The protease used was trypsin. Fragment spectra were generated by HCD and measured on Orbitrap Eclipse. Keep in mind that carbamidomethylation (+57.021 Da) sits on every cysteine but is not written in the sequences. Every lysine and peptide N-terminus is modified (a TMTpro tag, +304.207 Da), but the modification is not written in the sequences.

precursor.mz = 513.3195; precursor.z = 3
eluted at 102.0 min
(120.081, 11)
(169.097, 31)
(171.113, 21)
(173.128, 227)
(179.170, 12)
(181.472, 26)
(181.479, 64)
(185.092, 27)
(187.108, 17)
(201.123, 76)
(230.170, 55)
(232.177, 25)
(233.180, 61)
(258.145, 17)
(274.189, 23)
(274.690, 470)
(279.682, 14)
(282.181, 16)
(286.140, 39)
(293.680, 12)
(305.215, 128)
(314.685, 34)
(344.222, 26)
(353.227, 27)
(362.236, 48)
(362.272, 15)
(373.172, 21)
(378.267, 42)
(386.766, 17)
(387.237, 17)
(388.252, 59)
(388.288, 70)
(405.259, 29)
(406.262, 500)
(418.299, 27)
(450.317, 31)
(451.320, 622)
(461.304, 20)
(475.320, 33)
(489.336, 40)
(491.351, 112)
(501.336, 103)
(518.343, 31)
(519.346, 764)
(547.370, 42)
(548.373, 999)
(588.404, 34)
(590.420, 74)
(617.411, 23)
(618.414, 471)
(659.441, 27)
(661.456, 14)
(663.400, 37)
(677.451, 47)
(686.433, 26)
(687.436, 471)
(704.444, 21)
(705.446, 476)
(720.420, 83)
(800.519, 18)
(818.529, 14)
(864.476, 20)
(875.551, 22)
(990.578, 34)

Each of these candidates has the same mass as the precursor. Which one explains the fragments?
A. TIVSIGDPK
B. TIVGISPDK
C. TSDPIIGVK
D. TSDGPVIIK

Answer A: TIVSIGDPK. The number of matched b and y ions is 12 for A, 6 for B, 2 for C and 2 for D.

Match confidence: 0.99
Marked peaks:
- 169.10: internal-VS-H2O
- 171.11: internal-IG
- 173.13: internal-SI-CO
- 187.11: internal-VS
- 201.12: internal-SI
- 258.15: internal-SIG
- 274.69: y2++
- 286.14: internal-IGD
- 305.22: intact tag
- 373.17: internal-SIGD
- 378.27: a1
- 406.26: b1
- 451.32: y1
- 491.35: a2
- 501.34: b2-H2O
- 519.35: b2
- 548.37: y2
- 590.42: a3
- 618.41: b3
- 663.40: y3
- 677.45: a4
- 687.44: b4-H2O
- 705.45: b4
- 720.42: y4
- 800.52: b5-H2O
- 818.53: b5
- 875.55: b6
- 990.58: b7